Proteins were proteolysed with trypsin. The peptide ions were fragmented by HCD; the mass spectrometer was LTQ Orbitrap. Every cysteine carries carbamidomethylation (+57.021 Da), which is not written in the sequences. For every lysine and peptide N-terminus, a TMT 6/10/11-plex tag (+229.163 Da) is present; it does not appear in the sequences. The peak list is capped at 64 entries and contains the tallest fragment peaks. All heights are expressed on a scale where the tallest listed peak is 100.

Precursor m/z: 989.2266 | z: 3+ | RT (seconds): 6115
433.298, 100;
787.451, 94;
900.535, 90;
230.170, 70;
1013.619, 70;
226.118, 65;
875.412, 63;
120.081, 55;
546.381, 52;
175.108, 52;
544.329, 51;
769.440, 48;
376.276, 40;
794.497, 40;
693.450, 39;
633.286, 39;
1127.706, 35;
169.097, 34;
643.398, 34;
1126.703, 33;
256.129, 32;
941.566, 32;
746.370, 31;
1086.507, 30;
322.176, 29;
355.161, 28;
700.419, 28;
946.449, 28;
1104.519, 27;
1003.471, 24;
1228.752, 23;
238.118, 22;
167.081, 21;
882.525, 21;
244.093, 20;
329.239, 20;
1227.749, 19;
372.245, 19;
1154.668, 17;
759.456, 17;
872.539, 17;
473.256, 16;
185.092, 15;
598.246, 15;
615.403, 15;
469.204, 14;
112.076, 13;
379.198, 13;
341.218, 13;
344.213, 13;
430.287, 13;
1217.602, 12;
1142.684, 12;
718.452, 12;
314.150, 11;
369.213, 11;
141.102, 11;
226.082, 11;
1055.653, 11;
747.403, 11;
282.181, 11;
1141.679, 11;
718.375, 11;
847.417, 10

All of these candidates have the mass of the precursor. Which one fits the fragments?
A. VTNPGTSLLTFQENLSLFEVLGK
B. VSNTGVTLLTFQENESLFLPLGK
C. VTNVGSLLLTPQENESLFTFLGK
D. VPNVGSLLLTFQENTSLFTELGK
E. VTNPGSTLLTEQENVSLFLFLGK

C. Ion matches (b and y): 6 for A, 5 for B, 17 for C, 4 for D and 7 for E.

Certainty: very high, 99%
Peak labels: 376.276 -> y1; 433.298 -> y2; 546.381 -> y3; 693.450 -> y4; 794.497 -> y5; 941.566 -> y6; 1141.679 -> y8; 329.239 -> b1; 430.287 -> b2; 544.329 -> b3; 643.398 -> b4; 700.419 -> b5; 787.451 -> b6; 900.535 -> b7; 1013.619 -> b8; 1126.703 -> b9; 1227.749 -> b10; 769.440 -> b6-18; 882.525 -> b7-18; 615.403 -> a4; 759.456 -> a6; 872.539 -> a7; 226.082 -> internal EN-18; 226.118 -> internal PQ; 244.093 -> internal EN; 355.161 -> internal PQE; 469.204 -> internal PQEN; 598.246 -> internal PQENE; 120.081 -> imm(F); 230.170 -> whole tag; 1127.706 -> b9 isotope; 1142.684 -> y8 isotope; 1228.752 -> b10 isotope